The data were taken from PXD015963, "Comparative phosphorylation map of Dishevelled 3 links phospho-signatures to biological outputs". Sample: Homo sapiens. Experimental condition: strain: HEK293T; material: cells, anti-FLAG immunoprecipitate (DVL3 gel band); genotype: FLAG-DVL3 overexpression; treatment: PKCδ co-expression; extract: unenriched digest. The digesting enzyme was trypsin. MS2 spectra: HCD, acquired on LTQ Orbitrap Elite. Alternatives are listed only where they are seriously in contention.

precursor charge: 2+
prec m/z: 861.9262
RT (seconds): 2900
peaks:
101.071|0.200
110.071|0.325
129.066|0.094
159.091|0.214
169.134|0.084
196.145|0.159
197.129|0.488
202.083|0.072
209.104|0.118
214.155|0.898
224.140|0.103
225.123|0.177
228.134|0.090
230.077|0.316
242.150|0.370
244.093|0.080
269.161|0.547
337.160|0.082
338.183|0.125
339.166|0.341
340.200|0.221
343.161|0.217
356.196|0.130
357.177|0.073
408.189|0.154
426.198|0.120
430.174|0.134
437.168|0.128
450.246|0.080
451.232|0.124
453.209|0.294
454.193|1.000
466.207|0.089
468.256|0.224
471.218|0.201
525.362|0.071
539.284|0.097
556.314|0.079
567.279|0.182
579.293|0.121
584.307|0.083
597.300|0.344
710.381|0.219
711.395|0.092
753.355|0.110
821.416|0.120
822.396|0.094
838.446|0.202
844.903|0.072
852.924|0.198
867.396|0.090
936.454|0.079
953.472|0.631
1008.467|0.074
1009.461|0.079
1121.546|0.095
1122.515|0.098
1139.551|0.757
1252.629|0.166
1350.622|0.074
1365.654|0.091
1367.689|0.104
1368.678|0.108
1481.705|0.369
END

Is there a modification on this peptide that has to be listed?
No, nothing to report.

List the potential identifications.
QLNDLWDQIEQAHL
Match probability: 0.99

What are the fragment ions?
* 101.071 = a1
* 110.071 = Imm-H
* 159.091 = Imm-W
* 202.083 = int. ND-CO
* 209.104 = int. AH
* 214.155 = a2
* 224.140 = b2-H2O
* 225.123 = b2-NH3
* 228.134 = int. LN
* 230.077 = int. ND
* 242.150 = b2
* 244.093 = int. DQ
* 269.161 = y2
* 337.160 = int. QAH
* 338.183 = b3-H2O
* 339.166 = b3-NH3
* 340.200 = y3
* 343.161 = int. LND
* 356.196 = b3
* 357.177 = int. DQI
* 430.174 = int. WDQ
* 450.246 = y4-H2O
* 451.232 = y4-NH3
* 453.209 = b4-H2O
* 454.193 = b4-NH3
* 466.207 = int. EQAH
* 468.256 = y4
* 471.218 = b4
* 556.314 = a5
* 567.279 = b5-NH3
* 579.293 = y5-H2O
* 584.307 = b5
* 597.300 = y5
* 710.381 = y6
* 753.355 = b6-NH3
* 821.416 = y7-NH3
* 838.446 = y7
* 852.924 = p-H2O++
* 867.396 = b7-H2O
* 936.454 = y8-NH3
* 953.472 = y8
* 1121.546 = y9-H2O
* 1122.515 = y9-NH3
* 1139.551 = y9
* 1252.629 = y10
* 1350.622 = y11-NH3
* 1365.654 = b11-H2O
* 1481.705 = y12

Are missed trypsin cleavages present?
Zero.

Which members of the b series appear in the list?
b2, b3, b4 and b5.